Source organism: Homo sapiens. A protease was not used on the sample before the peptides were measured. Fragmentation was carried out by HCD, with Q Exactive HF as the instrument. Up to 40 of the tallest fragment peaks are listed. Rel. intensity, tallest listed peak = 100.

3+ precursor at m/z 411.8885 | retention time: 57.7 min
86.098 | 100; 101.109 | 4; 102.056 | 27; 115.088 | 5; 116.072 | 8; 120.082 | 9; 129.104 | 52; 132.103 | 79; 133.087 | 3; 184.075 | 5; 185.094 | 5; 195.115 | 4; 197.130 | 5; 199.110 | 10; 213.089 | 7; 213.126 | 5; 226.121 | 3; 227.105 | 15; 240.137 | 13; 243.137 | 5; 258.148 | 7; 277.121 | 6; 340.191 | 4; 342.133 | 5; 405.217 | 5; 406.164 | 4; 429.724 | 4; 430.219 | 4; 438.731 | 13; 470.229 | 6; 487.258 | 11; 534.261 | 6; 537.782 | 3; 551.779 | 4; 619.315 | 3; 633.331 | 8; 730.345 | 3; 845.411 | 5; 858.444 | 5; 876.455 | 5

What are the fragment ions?
y1 at 132.103, b2 at 258.148, b3 at 405.217, b4 at 534.261, b5 at 633.331, b7 at 876.455, b7++ at 438.731, b8++ at 487.258, b9++ at 551.779, y2-H2O at 243.137, y3-H2O at 340.191, b2-H2O at 240.137, b7-H2O at 858.444, b7-H2O++ at 429.724, b7-NH3++ at 430.219, a1 at 101.109, DP-CO internal at 185.094, PE-CO internal at 199.110, DP internal at 213.089, PE internal at 227.105, EF internal at 277.121, DPE internal at 342.133, EFE internal at 406.164, KDPE internal at 470.229, L/I immonium at 86.098, E immonium at 102.056, F immonium at 120.082

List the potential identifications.
KEFEVKDPEL
Confidence: secure

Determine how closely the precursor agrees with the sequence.
Theoretical m/z = 411.8836, thus error = +12.0 ppm.

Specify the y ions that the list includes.
y1.

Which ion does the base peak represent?
The ion at m/z 86.098 is L/I immonium, corresponding to the immonium ion of leucine or isoleucine.